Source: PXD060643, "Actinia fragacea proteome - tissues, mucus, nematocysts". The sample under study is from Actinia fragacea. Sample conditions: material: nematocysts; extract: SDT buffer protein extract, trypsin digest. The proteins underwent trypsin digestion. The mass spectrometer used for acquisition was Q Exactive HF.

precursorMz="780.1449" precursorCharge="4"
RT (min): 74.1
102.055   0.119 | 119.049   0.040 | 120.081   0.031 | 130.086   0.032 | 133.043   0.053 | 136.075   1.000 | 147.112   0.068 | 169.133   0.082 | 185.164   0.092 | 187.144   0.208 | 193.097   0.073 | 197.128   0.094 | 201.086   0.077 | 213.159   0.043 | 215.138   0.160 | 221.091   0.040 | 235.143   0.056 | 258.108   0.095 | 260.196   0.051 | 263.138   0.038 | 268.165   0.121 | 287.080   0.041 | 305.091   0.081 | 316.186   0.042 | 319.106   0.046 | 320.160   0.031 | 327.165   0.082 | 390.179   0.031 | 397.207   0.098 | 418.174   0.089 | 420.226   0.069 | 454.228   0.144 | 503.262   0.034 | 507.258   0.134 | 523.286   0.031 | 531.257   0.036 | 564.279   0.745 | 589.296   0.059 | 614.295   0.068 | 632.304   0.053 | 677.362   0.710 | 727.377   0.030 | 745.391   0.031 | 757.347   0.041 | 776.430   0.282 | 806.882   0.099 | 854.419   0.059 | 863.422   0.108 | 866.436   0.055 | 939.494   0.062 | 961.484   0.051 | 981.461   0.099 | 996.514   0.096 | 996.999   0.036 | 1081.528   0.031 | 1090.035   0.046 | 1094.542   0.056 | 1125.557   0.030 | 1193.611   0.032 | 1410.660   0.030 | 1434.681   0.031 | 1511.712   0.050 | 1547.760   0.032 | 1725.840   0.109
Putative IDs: {"TLTGC(+57.02)VIDSGDGVTHVIPVAEGYVIGSC(+57.02)IK": 0.99}
Mods: carbamidomethylation on C5 and carbamidomethylation on C28
Elemental formula: C135H221N35O45S2
Monoisotopic mass: 3116.5522 Da
Mass error: -0.6 ppm
Bonds covered: 18 of 29
Observed mass: 3116.550 Da
Identified fragments:
102.055   0.119 <Imm-E> | 119.049   0.040 <n/a> | 120.081   0.031 <n/a> | 130.086   0.032 <y1-NH3> | 133.043   0.053 <Imm-C(cam)> | 136.075   1.000 <Imm-Y> | 147.112   0.068 <y1> | 169.133   0.082 <n/a> | 185.164   0.092 <internal-VI-CO> | 187.144   0.208 <a2> | 193.097   0.073 <internal-GY-CO> | 197.128   0.094 <b2-H2O> | 201.086   0.077 <internal-AE> | 213.159   0.043 <internal-VI> | 215.138   0.160 <b2> | 221.091   0.040 <internal-GY> | 235.143   0.056 <internal-YV-CO> | 258.108   0.095 <internal-AEG> | 260.196   0.051 <y2> | 263.138   0.038 <internal-YV> | 268.165   0.121 <internal-PVA> | 287.080   0.041 <internal-GSC(+57.02)-H2O> | 305.091   0.081 <internal-GSC(+57.02)> | 316.186   0.042 <b3> | 319.106   0.046 <internal-TGC(+57.02)> | 320.160   0.031 <internal-GYV> | 327.165   0.082 <n/a> | 390.179   0.031 <n/a> | 397.207   0.098 <internal-PVAE> | 418.174   0.089 <internal-TGC(+57.02)V> | 420.226   0.069 <y3> | 454.228   0.144 <internal-PVAEG> | 503.262   0.034 <n/a> | 507.258   0.134 <y4> | 523.286   0.031 <n/a> | 531.257   0.036 <n/a> | 564.279   0.745 <y5> | 589.296   0.059 <n/a> | 614.295   0.068 <b6-H2O> | 632.304   0.053 <b6> | 677.362   0.710 <y6> | 727.377   0.030 <b7-H2O> | 745.391   0.031 <b7> | 757.347   0.041 <b15++> | 776.430   0.282 <y7> | 806.882   0.099 <b16++> | 854.419   0.059 <b17-H2O++> | 863.422   0.108 <b17++> | 866.436   0.055 <n/a> | 939.494   0.062 <y8> | 961.484   0.051 <b19++> | 981.461   0.099 <n/a> | 996.514   0.096 <y9> | 996.999   0.036 <b20++> | 1081.528   0.031 <n/a> | 1090.035   0.046 <b22++> | 1094.542   0.056 <n/a> | 1125.557   0.030 <y10> | 1193.611   0.032 <n/a> | 1410.660   0.030 <n/a> | 1434.681   0.031 <n/a> | 1511.712   0.050 <n/a> | 1547.760   0.032 <n/a> | 1725.840   0.109 <b17>